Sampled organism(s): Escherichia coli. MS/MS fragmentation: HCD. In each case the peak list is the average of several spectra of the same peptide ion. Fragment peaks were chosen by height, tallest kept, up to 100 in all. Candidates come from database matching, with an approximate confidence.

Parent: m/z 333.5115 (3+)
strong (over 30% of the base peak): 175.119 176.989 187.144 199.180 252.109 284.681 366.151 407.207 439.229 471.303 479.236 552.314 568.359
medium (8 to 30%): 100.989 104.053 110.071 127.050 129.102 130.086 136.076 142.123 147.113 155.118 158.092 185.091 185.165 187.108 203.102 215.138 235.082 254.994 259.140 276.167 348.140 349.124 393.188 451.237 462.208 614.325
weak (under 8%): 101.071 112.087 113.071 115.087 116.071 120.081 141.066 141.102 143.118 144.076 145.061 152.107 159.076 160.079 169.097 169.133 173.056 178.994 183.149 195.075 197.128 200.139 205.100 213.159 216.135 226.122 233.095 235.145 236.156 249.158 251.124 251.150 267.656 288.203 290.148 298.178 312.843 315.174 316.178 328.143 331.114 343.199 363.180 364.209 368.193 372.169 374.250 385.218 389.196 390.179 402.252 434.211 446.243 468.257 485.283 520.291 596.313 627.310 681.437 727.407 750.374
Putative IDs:
1. NHNLIMTR [firm]
Mods: none | Elemental formula: C41H71N15O12S | Cleavages seen: 6 of 7 | Source protein: Bifunctional chorismate mutase/prephenate dehydratase (pheA, P0A9J8) | Residues the ladder does not order: N1-H2
Peak annotations:
104.053	imm. M
110.071	imm. H
112.087	imm. R-NH3
158.092	y1-NH3
175.119	y1
235.082	b2-NH3
252.109	b2
259.140	y2-NH3
276.167	y2
348.140	b3-H2O
349.124	b3-NH3
366.151	b3
389.196	y3-H2O
390.179	y3-NH3
407.207	y3
451.237	a4
462.208	b4-NH3
479.236	b4
520.291	y4